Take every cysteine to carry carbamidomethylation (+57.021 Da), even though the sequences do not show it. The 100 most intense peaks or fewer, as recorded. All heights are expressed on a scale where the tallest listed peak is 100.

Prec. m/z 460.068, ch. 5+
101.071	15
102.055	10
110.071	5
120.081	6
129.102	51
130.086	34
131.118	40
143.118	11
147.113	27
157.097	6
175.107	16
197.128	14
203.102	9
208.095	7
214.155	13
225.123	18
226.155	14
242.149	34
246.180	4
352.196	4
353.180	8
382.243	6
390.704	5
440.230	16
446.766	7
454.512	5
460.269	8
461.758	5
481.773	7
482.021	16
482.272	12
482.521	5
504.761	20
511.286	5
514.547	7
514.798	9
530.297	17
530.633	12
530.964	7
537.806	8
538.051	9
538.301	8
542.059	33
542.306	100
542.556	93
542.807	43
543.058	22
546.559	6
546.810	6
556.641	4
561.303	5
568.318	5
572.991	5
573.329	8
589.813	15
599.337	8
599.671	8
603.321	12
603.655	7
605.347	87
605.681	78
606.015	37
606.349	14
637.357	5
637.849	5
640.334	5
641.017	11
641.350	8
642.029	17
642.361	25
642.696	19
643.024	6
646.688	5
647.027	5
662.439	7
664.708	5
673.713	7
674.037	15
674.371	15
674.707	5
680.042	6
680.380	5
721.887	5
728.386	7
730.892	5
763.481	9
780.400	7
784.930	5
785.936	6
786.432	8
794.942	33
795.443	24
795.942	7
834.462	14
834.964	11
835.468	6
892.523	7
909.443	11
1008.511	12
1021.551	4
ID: LQLQPKPRSGAVEETFRIVK (prob. 0.99)
Mods: none | Formula: C103H174N30O29 | Matched intensity: 41% | Bond coverage: 11 of 19 | Order not fixed by the main ion series: L1-Q2, L3-Q4, P7-V12, F16-R17
Annotation:
y16+++ 605.347
y16+++ iso1 605.681
y1-H2O 129.102
y16+++ iso2 606.015
b2 242.149
y1-NH3 130.086
y14++ 794.942
y1 147.113
y14++ iso1 795.443
b2-NH3 225.123
y14+++ 530.297
immonium Q 101.071
y16+++ iso3 606.349
a2 214.155
y14+++ iso1 530.633
immonium E 102.055
y6 763.481
y15+++ iso1 573.329
y14-NH3++ 786.432
y7++ 446.766
y5 662.439
y14++ iso2 795.942
y14+++ iso2 530.964
y7 892.523
immonium F 120.081
y6++ 382.243
y14-H2O++ 785.936
b17+++ 646.688
y15+++ 572.991
b17+++ iso1 647.027
y8++ 511.286
PRSGAV internal 568.318
y2 246.180

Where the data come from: Origin (species): Homo sapiens. Conditions of this sample: material: brain; extract: sarkosyl-insoluble fraction; method: label-free LC-MS/MS, Q Exactive Plus. Proteins were subjected to digestion with trypsin. Precursors were fragmented using HCD.